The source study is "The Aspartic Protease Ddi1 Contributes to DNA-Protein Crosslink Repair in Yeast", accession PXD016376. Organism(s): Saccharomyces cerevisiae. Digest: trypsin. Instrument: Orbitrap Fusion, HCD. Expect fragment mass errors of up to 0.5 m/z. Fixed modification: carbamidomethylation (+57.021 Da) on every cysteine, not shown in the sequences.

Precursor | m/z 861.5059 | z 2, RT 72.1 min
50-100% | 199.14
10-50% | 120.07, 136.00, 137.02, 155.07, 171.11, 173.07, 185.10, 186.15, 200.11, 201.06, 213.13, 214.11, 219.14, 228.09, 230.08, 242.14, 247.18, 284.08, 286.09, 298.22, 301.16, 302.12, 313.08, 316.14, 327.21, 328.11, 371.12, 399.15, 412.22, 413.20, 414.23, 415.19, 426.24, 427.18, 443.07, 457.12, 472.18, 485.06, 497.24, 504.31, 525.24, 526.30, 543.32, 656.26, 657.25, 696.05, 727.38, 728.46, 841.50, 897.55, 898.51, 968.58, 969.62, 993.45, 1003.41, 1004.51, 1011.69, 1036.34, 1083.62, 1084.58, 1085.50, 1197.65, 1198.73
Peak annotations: y(1) = 155.07, y(2) = 302.12, y(3) = 415.19, y(4) = 543.32, y(6) = 727.38, y(8) = 897.55, y(9) = 968.58, y(10) = 1083.62, y(11) = 1197.65, b(2) = 199.14, b(3) = 298.22, b(4) = 412.22, b(5) = 525.24, y(2)-H2O = 284.08, a(2) = 171.11, a(5) = 497.24, y(5) or y(12)++ = 656.26, Imm-F = 120.07, y(6) isotope = 728.46, y(8) isotope = 898.51, y(11) isotope = 1198.73
Interpretation: VVVNLNDAGLALQLFK(+8.01)
Reliability: high
Other contenders: none in contention
Calculated mass: 1720.9967 Da
Matched intensity: 42%
Bond coverage: 12 of 15
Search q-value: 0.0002
From protein: 26S proteasome regulatory subunit RPN2 (RPN2, P32565)
Location: 228-243
Neutral mass: 1720.997 Da
Order not fixed by the main ion series: G9-L10, A11-L12